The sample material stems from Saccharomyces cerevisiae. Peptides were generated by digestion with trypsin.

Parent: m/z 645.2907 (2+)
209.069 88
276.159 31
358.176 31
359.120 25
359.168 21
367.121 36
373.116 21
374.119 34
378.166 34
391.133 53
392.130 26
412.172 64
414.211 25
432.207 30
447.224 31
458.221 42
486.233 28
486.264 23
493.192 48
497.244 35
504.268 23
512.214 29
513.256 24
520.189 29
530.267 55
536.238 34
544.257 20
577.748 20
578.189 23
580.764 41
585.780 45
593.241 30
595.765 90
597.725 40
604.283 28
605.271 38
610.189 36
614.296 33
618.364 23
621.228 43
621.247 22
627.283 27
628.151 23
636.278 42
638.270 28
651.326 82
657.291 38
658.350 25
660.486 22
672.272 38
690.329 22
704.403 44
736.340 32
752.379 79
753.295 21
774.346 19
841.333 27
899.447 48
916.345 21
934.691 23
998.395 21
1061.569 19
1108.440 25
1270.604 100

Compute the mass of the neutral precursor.
The calculation (m/z − 1.00728) × 2 returns 1288.567 Da.

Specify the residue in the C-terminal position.
The residue is lysine (K).

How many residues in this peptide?
Residues: 10.

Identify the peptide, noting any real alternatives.
ENM(+15.99)FTFEVEK
Confidence: near certain, 99%

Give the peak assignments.
276.16  y2
504.27  y4
651.33  y5
752.38  y6
899.45  y7
580.76  y9++
391.13  b3
486.26  y4-H2O
373.12  b3-H2O
520.19  b4-H2O
621.23  b5-H2O
636.28  precursor-H2O++
378.17  TFE internal

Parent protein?
Threonine--tRNA ligase, cytoplasmic (THS1, P04801), residues 401 to 410.

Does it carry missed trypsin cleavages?
Zero.

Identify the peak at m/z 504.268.
Identity of m/z 504.268: y4 - the last 4 residues (EVEK), charge 1+.

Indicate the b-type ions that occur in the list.
b3.